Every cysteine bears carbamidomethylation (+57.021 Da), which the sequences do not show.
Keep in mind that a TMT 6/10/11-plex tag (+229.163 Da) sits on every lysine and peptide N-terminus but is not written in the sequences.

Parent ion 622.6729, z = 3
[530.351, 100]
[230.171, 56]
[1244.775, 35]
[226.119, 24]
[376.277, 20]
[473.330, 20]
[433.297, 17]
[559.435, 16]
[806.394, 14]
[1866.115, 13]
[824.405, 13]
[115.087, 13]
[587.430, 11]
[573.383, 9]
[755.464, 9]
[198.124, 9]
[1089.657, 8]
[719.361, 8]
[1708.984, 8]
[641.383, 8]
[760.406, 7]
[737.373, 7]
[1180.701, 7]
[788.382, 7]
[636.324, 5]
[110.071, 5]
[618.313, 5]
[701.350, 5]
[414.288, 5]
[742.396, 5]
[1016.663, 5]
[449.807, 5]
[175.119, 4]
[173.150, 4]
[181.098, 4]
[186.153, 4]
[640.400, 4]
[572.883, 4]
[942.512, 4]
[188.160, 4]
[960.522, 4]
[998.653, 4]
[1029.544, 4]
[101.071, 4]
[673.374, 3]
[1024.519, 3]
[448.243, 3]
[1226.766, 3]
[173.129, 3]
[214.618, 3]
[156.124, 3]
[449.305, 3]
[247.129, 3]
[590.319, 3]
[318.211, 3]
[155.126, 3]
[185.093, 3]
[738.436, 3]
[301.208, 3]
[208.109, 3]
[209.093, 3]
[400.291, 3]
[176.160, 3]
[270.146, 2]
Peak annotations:
- y1, 376.28
- y2, 433.30
- y3, 530.35
- y5, 755.46
- b1, 301.21
- b2, 448.24
- b4, 636.32
- b5, 737.37
- b6, 824.41
- b8, 1024.52
- y4-H2O, 640.40
- y4-NH3, 641.38
- y5-NH3, 738.44
- b4-H2O, 618.31
- b5-CH4SO, 673.37
- b5-H2O, 719.36
- b6-CH4SO, 760.41
- b6-H2O, 806.39
- b8-CH4SO, 960.52
- immonium Q, 101.07
- whole tag, 230.17
Proposed peptides:
* AM(ox)STTSISSPQPGK, probability 99%
Mods: oxidation on M2; Molecular formula: C73[13C]8H138N18[15N]2O27S; Calculated mass: 1864.9970 Da; Bond coverage: 10 of 13; Source protein: Drebrin-like protein (DBNL, Q9UJU6); Order not fixed by the main ion series: S3-T4, I7-S8, P10-Q11

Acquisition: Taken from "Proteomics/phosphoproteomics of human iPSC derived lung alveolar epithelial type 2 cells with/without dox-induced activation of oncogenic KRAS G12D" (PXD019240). The sample material stems from Homo sapiens. Recorded for this sample: strain: iPSC line with NKX2-1 GFP and SFTPC tdTomato reporters; material: iPSC-derived alveolar epithelial type 2 cells; genotype: doxycycline-inducible KRAS G12D in AAVS1; extract: whole proteome; tmt mix: doxycycline vs vehicle. Protease for the digest: trypsin. The mass spectrometer used for acquisition was Q Exactive HF-X. The peak lists were processed by MaxQuant, which moves fragments of known charge to their 1+ m/z.